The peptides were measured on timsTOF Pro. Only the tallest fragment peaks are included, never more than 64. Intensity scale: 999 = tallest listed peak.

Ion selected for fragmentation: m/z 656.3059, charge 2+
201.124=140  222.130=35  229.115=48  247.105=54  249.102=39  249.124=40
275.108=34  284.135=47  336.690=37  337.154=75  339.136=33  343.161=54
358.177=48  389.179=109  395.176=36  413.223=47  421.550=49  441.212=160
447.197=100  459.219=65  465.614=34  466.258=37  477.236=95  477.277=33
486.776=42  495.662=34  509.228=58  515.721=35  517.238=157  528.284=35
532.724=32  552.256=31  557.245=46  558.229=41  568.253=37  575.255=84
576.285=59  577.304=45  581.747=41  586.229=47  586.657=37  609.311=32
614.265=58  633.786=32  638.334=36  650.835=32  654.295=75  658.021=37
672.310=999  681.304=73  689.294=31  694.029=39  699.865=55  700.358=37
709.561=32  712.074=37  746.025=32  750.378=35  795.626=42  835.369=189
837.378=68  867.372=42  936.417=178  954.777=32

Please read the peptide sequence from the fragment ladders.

The neutral mass calculated from the precursor m/z 656.3059 and charge 2+ is 1310.597 Da.

Reading from the C-terminal end, the y series starts at water plus a proton (19.018):
y2 284.135: +265.117 = a gap consistent with H + Q
y3 447.197: +163.062 = Y
y4 575.255: +128.058 = Q
y5 672.310: +97.055 = P
y6 835.369: +163.059 = Y
y7 936.417: +101.048 = T
Between the last y ion and the whole peptide (MH+): 375.19 = a stretch of undetermined residues

b series read N-terminus first; origin at a proton (1.007):
b2 229.115: +228.108 = a gap consistent with D + L/I, or E + V, or M + P
b4 477.236: +248.121 = a gap consistent with F + T

Joining the ladders at b 229.115 and y 936.417: 147.08 = F

Partial sequence: (228.108 Da)FTYPQY(265.117 Da).

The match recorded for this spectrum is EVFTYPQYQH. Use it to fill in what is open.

- EV: calculated 228.111, observed 228.108
- QH: calculated 265.117, observed 265.117
The whole peptide comes to 1310.593 Da, against 1310.597 measured.

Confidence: firm
Interpreted peaks: 201.124 a2+ | 229.115 b2+ | 249.124 internal-FT | 284.135 y2+ | 358.177 b3-H2O+ | 389.179 internal-YPQ | 447.197 y3+ | 459.219 b4-H2O+ | 477.236 b4+ | 517.238 internal-PQYQ | 557.245 y4-H2O+ | 558.229 y4-NH3+ | 575.255 y4+ | 672.310 y5+ | 835.369 y6+ | 936.417 y7+